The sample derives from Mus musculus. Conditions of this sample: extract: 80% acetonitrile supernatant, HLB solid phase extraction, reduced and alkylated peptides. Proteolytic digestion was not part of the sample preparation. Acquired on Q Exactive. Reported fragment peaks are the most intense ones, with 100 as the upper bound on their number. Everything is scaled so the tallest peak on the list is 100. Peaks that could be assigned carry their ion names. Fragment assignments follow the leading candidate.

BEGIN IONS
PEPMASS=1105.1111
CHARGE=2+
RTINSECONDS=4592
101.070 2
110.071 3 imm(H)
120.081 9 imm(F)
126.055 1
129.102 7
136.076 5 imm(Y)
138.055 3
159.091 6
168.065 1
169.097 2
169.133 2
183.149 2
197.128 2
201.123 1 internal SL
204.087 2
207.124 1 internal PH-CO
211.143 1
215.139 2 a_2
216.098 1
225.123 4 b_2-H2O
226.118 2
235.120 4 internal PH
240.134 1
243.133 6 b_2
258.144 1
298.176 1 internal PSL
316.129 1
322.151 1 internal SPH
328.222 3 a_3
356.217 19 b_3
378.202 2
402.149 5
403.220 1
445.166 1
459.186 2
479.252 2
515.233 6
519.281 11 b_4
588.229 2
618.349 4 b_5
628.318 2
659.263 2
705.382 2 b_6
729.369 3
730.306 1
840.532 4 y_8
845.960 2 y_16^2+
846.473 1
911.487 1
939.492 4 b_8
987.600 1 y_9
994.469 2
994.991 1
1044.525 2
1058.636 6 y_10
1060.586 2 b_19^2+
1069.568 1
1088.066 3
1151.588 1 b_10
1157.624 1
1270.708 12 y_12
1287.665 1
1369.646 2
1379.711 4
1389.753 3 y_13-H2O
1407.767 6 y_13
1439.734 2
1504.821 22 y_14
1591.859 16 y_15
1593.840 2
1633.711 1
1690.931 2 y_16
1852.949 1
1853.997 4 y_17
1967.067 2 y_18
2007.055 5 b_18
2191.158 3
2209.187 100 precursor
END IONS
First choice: [+42.0106]-SILYVSPHPDAFPSLRALIA
Est. probability: 99%
Modifications: acetylation on the N-terminus; Calculated monoisotopic mass: 2208.1943 Da; Mass error: +6.0 ppm; Share of listed intensity explained: 74%; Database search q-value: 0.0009; Organism: Mus musculus; Measured neutral mass: 2208.208 Da; Stretches of unproven order: S1-I2, P9-D10, P13-L18